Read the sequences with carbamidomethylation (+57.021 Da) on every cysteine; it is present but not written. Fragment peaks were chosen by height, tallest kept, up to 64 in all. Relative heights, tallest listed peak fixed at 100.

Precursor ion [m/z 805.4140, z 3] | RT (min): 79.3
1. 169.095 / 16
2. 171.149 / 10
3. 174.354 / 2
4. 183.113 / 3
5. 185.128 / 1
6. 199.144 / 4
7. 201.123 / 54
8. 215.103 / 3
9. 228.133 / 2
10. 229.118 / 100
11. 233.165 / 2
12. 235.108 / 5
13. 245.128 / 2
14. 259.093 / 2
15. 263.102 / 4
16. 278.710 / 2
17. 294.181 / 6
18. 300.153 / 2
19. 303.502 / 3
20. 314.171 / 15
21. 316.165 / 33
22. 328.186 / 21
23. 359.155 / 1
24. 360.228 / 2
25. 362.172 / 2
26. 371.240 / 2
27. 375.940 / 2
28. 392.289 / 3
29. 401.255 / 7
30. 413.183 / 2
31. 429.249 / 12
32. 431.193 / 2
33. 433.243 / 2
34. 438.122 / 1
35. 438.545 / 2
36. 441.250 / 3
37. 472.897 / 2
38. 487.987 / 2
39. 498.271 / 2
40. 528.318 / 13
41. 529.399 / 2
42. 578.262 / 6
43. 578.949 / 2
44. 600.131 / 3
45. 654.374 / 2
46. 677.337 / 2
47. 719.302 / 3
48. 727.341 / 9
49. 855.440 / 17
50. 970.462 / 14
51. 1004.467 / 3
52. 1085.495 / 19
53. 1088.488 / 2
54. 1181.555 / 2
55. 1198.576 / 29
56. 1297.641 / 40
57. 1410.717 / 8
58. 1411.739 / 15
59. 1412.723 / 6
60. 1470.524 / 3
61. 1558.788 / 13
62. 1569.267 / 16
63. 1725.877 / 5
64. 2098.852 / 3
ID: VEVVDFPAFIVIDDKGNDFFK
Reliability: 0.99
Chemical formula: C115H168N24O33
Calculated mass: 2413.2206 Da
Bond coverage: 12 of 20
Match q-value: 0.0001
Neutral mass: 2413.220 Da
Order not fixed by the main ion series: V1-E2, V4-F6, P7-F9, G16-D18, F20-K21
Interpreted peaks:
| m/z | ion |
|---|---|
| 229.118 | b2 |
| 201.123 | a2 |
| 1297.641 | y11 |
| 316.165 | FPA internal |
| 1198.576 | y10 |
| 328.186 | b3 |
| 1085.495 | y9 |
| 855.440 | y7 |
| 169.095 | PA internal |
| 314.171 | VVD internal |
| 970.462 | y8 |
| 528.318 | PAFIV internal |
| 429.249 | PAFI internal |
| 171.149 | VV-CO internal |
| 727.341 | y6 |
| 1410.717 | y12 |
| 294.181 | y2 |
| 1725.877 | y15 |
| 235.108 | DF-CO internal |
| 199.144 | VV internal |
| 263.102 | DF internal |
| 441.250 | y3 |
| 215.103 | VD internal |
| 245.128 | FP internal |
| 362.172 | VDF internal |
| 1181.555 | y10-NH3 |
| 431.193 | DFPA internal |
| 360.228 | FIV internal |
| 359.155 | DDK internal |

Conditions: Species sampled: Schistosoma mansoni. Sample conditions: material: esophageal fragment; time: adult, 45 days after mouse infection. enzyme=trypsin.